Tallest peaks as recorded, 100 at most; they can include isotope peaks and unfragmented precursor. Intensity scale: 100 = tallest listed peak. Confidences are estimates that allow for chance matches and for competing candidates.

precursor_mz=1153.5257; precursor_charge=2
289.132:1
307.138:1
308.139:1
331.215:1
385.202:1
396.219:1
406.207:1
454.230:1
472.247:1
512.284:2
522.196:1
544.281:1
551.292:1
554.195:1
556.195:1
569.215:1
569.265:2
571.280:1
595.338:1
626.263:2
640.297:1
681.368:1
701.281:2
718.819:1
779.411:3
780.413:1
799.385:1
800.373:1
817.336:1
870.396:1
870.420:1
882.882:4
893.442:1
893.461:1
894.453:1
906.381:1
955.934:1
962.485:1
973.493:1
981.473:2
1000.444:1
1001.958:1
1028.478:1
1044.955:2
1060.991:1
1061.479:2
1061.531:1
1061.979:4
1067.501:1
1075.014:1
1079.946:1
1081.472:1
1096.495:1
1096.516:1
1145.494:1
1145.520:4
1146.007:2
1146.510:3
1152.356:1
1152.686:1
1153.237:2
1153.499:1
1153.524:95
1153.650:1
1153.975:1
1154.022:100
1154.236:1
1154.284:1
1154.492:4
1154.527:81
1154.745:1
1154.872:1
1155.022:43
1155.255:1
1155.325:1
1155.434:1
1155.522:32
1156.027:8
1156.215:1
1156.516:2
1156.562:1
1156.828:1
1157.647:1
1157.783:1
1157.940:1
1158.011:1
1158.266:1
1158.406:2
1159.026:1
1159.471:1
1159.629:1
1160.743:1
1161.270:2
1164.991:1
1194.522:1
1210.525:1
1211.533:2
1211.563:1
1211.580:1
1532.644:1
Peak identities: 1154.022 [precursor++ iso1]; 1153.524 [precursor++]; 779.411 [b7]; 1211.533 [y10]; 569.265 [y4]; 981.473 [y8-H2O]; 962.485 [b9-H2O]; 1210.525 [b11]; 396.219 [b4]; 955.934 [y16++]; 718.819 [b13++]; 307.138 [y2]; 1194.522 [y10-NH3]; 289.132 [y2-H2O]; 780.413 [b7 iso1]; 1096.516 [y9]; 1060.991 [y18++]; 1000.444 [b18++]; 1096.495 [y19++]; 406.207 [y3]; 799.385 [y6]; 870.420 [y7]; 893.461 [b8]
Possible peptides:
* NAPIFHVNSDDPEAVMYVC(+57.02)K 99%
Mods: carbamidomethylation on C19
Elemental formula: C101H152N26O32S2
Mass error: -6.0 ppm
Explained intensity: 46%
Backbone bonds with an ion: 12 of 19
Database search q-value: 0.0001
Precursor neutral mass: 2305.037 Da

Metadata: Sample conditions: organism: Macaca fascicularis; material: sperm. Peptides were produced with trypsin as the protease. Acquisition instrument: timsTOF Pro.